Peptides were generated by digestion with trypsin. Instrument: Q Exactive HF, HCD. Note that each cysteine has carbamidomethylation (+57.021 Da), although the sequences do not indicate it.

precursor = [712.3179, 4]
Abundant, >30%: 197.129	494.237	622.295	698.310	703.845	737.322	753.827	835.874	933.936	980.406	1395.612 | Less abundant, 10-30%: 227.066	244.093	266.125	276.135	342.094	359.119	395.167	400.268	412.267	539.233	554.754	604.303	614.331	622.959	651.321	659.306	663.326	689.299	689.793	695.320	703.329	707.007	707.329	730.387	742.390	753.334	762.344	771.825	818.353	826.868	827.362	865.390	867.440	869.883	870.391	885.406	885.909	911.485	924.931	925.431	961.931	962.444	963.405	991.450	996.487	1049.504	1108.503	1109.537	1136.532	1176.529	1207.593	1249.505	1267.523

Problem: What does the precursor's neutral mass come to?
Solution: 2845.242 Da; that is (m/z − 1.00728) times 4.

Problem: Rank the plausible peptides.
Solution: HQEVQDQDPVFQGSDSSGYQSDHKK 99%

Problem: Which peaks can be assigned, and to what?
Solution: {"internal-PV": 197.129, "internal-QD": 244.093, "b2": 266.125, "internal-FQ": 276.135, "internal-DQD": 359.119, "b3": 395.167, "y3": 412.267, "b4": 494.237, "b9^2+": 539.233, "y5": 614.331, "b5": 622.295, "y17^3+": 622.959, "y13-H2O^2+": 689.299, "y13-NH3^2+": 689.793, "y13^2+": 698.310, "b6": 737.322, "y6": 742.390, "y14-H2O^2+": 753.334, "y14-NH3^2+": 753.827, "y14^2+": 762.344, "y15-H2O^2+": 826.868, "y15-NH3^2+": 827.362, "y15^2+": 835.874, "y16^2+": 885.406, "y16^2+ 13C": 885.909, "y17-H2O^2+": 924.931, "y17-H2O^2+ 13C": 925.431, "y17^2+": 933.936, "b8": 980.406, "y18^2+": 991.450, "y9": 1049.504, "y10": 1136.532, "b10": 1176.529, "y13": 1395.612}

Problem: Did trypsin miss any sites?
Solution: Count: 1. Location: after K24.

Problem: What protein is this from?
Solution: DNA-directed RNA polymerase I subunit RPA43 (POLR1F, Q3B726), residues 284 to 308.